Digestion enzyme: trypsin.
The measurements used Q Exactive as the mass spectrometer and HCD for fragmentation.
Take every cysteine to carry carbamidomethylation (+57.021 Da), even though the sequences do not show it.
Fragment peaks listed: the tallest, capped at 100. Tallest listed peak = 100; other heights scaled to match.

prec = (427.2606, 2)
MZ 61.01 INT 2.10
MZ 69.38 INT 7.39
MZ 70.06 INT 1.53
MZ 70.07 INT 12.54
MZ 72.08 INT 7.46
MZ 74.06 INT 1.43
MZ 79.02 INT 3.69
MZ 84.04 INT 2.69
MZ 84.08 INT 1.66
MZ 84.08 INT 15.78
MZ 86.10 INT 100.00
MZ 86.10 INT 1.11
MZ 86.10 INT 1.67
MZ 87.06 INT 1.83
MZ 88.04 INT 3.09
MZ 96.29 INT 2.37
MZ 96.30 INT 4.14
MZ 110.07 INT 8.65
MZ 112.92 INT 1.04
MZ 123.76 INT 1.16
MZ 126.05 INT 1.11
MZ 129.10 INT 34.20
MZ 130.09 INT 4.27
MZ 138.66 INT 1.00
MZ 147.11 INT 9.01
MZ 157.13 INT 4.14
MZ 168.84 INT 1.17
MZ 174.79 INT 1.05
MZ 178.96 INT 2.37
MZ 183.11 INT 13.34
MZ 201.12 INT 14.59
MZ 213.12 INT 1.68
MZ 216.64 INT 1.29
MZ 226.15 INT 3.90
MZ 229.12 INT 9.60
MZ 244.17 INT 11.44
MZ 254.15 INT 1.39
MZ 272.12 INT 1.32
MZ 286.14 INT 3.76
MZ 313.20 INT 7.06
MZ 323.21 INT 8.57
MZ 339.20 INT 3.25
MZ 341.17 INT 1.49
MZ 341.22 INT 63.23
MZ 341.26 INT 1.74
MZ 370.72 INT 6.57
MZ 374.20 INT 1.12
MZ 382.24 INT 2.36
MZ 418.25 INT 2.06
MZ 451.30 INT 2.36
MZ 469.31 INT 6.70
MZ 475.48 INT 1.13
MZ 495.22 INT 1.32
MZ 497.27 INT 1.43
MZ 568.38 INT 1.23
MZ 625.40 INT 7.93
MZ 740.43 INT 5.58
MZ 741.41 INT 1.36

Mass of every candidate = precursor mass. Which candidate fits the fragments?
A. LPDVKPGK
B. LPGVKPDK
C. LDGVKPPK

Best fit: C

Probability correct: 0.99
Marked peaks: 86.10 Imm-L/I | 341.22 y3 | 129.10 y1-H2O | 84.08 Imm-K-NH3 | 201.12 a2 | 70.07 Imm-P | 244.17 y2 | 229.12 b2 | 147.11 y1 | 323.21 y3-H2O | 625.40 y6 | 72.08 Imm-V | 313.20 y6++ | 469.31 y4 | 370.72 y7++ | 740.43 y7 | 130.09 y1-NH3 | 226.15 y2-H2O | 286.14 b3 | 88.04 Imm-D | 382.24 internal GVKP | 451.30 y4-H2O | 418.25 p-H2O++ | 272.12 internal DGV | 568.38 y5